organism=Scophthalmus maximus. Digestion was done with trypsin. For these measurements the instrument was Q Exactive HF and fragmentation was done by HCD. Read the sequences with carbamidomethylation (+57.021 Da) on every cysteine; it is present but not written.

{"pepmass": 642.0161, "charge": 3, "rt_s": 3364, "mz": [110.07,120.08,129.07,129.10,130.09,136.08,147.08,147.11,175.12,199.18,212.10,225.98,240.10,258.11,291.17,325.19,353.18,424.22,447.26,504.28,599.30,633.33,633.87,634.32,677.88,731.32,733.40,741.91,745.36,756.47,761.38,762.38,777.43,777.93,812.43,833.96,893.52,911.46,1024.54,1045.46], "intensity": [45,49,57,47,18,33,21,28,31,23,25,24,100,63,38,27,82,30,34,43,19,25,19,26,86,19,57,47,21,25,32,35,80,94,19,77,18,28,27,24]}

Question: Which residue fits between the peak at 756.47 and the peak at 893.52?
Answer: The gap equals 137.05 and corresponds to histidine (H), which has a residue mass of 137.06.

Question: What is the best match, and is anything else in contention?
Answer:
1. EQLAQSLFNHIPVGVGSK (confidence 99%)

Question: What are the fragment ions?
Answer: 110.07 is Imm-H; 120.08 is Imm-F; 129.10 is y1-18; 130.09 is y1-17; 147.11 is y1; 240.10 is b2-18; 258.11 is b2; 291.17 is y3; 353.18 is b3-18; 424.22 is b4-18; 447.26 is y5; 504.28 is y10^2+; 677.88 is y13^2+; 733.40 is y14-17^2+; 741.91 is y14^2+; 756.47 is y8; 777.43 is y15^2+; 777.93 is y15^2+ M+1; 833.96 is y16^2+; 893.52 is y9

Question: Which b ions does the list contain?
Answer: b2.

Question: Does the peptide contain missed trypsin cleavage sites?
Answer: No site was missed.

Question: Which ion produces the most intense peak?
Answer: The ion at m/z 240.10 is b2-18, corresponding to the first 2 residues (EQ), charge 1+ after loss of water.

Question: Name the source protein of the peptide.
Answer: RNA-splicing ligase RtcB homolog (rtcb, A0A8D2ZVK9), residues 141 to 158.